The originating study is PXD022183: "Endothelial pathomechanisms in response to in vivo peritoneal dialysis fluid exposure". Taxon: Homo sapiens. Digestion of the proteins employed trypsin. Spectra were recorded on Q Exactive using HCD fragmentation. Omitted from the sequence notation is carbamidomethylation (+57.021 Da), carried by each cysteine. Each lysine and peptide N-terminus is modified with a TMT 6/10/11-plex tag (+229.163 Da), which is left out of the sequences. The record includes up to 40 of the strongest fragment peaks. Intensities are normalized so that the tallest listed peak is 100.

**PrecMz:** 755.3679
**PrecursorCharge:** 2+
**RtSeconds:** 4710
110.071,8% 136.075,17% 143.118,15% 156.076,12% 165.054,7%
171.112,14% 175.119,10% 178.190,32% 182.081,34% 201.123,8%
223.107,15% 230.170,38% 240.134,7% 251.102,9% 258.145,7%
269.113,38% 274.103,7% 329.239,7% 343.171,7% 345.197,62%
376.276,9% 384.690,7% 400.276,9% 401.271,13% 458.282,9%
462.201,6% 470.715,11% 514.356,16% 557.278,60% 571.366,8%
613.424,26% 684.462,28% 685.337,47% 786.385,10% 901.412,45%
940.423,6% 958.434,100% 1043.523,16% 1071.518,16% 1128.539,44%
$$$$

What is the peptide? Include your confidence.
DPDQTDGLGLSY [99%]

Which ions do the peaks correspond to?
{"b7": 958.43, "b1": 345.20, "b3": 557.28, "b4": 685.34, "b6": 901.41, "b9": 1128.54, "y2": 269.11, "tag ion": 230.17, "y1": 182.08, "Imm-Y": 136.08, "b8": 1071.52, "a8": 1043.52, "int(GL-CO)": 143.12, "int(GL)": 171.11, "b5": 786.39, "y2-H2O": 251.10, "int(LS)": 201.12, "int(GLS)": 258.15, "int(TDG)": 274.10, "int(GLS-H2O)": 240.13, "b7-H2O": 940.42}

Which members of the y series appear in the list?
y1 and y2.

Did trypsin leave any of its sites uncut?
No, none.

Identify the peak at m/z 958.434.
The ion b7 gives the peak at m/z 958.434; it corresponds to the first 7 residues (DPDQTDG), charge 1+.

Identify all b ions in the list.
b1, b3, b4, b5, b6, b7, b8 and b9.